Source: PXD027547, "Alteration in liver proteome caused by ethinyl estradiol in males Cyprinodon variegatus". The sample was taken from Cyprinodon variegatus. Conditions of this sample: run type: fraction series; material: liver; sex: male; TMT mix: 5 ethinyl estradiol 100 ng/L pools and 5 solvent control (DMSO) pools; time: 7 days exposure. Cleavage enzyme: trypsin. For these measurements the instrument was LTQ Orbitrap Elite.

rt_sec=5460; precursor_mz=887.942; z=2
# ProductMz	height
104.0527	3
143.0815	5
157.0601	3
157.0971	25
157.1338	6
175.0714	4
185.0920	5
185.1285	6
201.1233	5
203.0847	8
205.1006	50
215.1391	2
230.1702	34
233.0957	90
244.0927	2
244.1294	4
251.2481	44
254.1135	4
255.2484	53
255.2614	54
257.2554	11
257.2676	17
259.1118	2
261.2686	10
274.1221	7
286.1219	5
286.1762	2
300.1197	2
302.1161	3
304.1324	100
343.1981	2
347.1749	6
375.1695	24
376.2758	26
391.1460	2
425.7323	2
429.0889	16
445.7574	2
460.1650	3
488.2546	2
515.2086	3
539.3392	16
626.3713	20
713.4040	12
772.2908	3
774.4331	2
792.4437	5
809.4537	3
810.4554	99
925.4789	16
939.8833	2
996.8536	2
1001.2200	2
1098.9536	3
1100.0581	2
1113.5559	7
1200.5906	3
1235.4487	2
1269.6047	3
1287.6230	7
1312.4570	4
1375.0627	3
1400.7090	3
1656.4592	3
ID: TMAAISSSTDPSSYK[TMT6plex]
Match confidence: 0.99
Modified residues: a TMT 6/10/11-plex tag on K15
Formula: C72[13C]4H124N17[15N]O28S
Bond coverage: 12 of 14
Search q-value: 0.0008
Neutral mass: 1773.869 Da
Order not fixed by the main ion series: T1-M2, S8-T9
Peak identities: 304.13 b3, 810.46 y5, 233.10 b2, 205.10 a2, 230.17 whole tag, 376.28 y1, 157.10 internal PS-CO, 375.17 b4, 626.37 y3, 925.48 y6, 539.34 y2, 713.40 y4, 203.08 internal MA, 1287.62 y10, 1113.56 y8, 274.12 internal MAA, 347.17 a4, 157.13 internal AI-CO, 185.13 internal AI, 286.12 b3-H2O, 201.12 internal IS, 143.08 internal AA, 792.44 y5-H2O, 185.09 internal PS, 175.07 internal SS, 1400.71 y11, 1269.60 y10-H2O, 1200.59 y9, 157.06 internal SS-H2O, 104.05 imm M, 391.15 internal SSTD, 343.20 internal AAIS, 488.25 b5, 300.12 internal DPS